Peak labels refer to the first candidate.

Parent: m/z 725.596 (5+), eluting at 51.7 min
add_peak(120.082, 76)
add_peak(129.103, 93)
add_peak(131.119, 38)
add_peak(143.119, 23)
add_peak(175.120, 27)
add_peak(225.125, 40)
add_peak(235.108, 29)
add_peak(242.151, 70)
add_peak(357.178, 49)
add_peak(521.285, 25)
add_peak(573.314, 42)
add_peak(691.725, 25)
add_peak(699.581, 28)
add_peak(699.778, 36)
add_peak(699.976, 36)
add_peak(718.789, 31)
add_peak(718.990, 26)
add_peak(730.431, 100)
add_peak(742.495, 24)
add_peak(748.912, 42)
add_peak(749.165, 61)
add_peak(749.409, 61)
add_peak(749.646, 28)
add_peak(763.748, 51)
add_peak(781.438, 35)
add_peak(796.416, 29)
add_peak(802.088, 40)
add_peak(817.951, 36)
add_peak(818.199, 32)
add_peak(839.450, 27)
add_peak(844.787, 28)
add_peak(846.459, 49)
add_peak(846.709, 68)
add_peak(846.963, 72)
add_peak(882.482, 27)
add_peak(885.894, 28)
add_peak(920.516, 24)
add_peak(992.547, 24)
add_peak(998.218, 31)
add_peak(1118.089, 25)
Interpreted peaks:
  175.120 y1
  521.285 y4
  691.725 y17+++
  763.748 y19+++
  802.088 y20+++
  844.787 y21+++
  882.482 y22+++
  998.218 y25+++
  242.151 b2
  357.178 b3
  225.125 b2-NH3
  120.082 Imm-F
Best match: LQDFKSFLLKDSETSQRLANLRQRVEQFAR
Certainty: high, 90%
PTMs: none
Elemental formula: C159H259N49O48
Calculated monoisotopic mass: 3622.9332 Da
Matched intensity: 30%
Backbone bonds with an ion: 10 of 29
Protein: Serine hydroxymethyltransferase, mitochondrial (SHMT2, P34897)
Protein positions: 465-494
Protein's organism: Homo sapiens
Neutral mass: 3622.944 Da

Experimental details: The sample derives from Homo sapiens. The proteins were cleaved with trypsin. MS/MS fragmentation: HCD.